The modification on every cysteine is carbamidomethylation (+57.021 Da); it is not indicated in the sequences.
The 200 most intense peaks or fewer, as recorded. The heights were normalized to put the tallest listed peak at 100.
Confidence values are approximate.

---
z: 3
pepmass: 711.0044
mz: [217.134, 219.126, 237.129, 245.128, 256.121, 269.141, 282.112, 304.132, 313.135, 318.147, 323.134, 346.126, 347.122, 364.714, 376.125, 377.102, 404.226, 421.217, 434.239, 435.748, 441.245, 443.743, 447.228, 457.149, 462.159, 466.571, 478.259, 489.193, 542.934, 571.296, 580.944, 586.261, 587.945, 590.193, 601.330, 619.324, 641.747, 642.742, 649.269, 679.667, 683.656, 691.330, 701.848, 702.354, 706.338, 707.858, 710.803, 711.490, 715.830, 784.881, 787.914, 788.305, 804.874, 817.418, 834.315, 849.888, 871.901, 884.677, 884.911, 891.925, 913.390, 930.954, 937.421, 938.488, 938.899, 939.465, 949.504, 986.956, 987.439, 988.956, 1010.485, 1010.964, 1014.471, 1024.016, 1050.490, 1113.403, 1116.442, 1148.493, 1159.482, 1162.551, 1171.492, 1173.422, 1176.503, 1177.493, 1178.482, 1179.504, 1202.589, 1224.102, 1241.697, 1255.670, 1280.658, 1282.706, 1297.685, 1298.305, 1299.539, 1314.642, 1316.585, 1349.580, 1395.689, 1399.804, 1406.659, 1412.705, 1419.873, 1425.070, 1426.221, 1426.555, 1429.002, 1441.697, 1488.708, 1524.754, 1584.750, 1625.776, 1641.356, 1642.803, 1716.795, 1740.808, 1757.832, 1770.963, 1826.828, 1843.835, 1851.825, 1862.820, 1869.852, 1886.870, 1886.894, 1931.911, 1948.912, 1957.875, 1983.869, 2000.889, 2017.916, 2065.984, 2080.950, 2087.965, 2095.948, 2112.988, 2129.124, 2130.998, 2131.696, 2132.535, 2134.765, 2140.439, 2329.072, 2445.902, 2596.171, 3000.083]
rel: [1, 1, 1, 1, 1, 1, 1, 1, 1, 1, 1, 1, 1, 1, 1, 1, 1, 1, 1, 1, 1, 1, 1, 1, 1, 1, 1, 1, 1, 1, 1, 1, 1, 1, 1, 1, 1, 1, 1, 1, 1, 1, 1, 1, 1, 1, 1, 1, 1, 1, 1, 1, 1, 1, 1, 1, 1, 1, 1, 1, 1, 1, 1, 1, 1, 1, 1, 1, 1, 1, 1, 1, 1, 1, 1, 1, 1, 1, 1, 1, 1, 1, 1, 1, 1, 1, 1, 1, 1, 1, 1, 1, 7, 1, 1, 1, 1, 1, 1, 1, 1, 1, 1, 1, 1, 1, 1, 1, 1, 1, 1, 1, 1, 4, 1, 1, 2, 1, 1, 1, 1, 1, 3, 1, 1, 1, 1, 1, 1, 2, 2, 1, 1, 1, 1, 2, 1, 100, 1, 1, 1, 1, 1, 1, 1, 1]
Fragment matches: 447.228 [y4]; 702.354 [y7]; 478.259 [y9++]; 1297.685 [y11]; 1412.705 [y12]; 1642.803 [y14]; 1757.832 [y15]; 1886.870 [y16]; 2017.916 [y17]; 245.128 [b2]; 834.315 [b7]; 1176.503 [b9]; 1869.852 [b16]; 421.217 [y8-NH3++]; 938.488 [y9-NH3]; 1280.658 [y11-NH3]; 1395.689 [y12-NH3]; 1625.776 [y14-NH3]; 1740.808 [y15-NH3]; 2000.889 [y17-NH3]; 1159.482 [b9-NH3]; 1851.825 [b16-H2O]; 217.134 [a2]; 2130.998 [prec]
What it could be:
1. LMEDTEDWRPRPGTGQSR 90%
Modifications: none; Formula: C88H139N29O31S; Theoretical neutral mass: 2129.9912 Da; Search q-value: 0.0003; Precursor neutral mass: 2129.991 Da; Residues the ladder does not order: T5-E6, W8-R9, P10-R11, P12-T14, G15-Q16, S17-R18

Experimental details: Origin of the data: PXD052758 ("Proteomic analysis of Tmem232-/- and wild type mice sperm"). organism=Mus musculus. Experimental condition: material: sperm from caudal epididymis; time: 8 weeks old; multiplexed genotypes: Tmem232 knockout and wild type. Digestion of the proteins employed trypsin. The mass spectrometer used for acquisition was timsTOF Pro. Charge deconvolution was applied to those fragments whose charge was readable.